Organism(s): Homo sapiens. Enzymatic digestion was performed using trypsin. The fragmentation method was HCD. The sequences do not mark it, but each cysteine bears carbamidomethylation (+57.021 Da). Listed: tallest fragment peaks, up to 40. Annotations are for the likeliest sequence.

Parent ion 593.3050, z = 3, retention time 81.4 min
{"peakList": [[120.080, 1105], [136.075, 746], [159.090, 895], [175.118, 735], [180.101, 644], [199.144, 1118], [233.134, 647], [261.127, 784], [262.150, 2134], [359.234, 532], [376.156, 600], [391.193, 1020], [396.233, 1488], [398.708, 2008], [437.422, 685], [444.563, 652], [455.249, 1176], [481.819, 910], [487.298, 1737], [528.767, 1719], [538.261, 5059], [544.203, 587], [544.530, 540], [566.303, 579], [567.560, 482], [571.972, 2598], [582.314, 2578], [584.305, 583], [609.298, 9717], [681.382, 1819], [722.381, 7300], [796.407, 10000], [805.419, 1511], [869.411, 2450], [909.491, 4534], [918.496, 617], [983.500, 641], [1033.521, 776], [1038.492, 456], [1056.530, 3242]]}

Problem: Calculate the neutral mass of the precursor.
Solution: From (m/z − 1.00728) × 3 we get 1776.893 Da.

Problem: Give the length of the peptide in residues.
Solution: Length: 15 residues.

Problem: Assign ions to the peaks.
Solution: 175.12 is y1, 262.15 is y2, 391.19 is y3, 538.26 is y4, 609.30 is y5, 722.38 is y6, 869.41 is y7, 396.23 is b4, 582.31 is b5, 681.38 is b6, 796.41 is b7, 398.71 is b7++, 909.49 is b8, 455.25 is b8++, 1056.53 is b9, 528.77 is b9++, 805.42 is y7-CH4SO, 918.50 is y8-CH4SO, 571.97 is precursor-CH4SO+++, 261.13 is internal LM[Oxidation], 120.08 is F immonium, 159.09 is W immonium

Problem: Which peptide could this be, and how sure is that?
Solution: RPAAWVDLM[Oxidation]IAFESR (0.99)

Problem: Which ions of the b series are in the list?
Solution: b4, b5, b6, b7, b8 and b9.

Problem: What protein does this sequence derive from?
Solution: Heat shock 70 kDa protein 12A (HSPA12A, O43301), residues 375 to 389.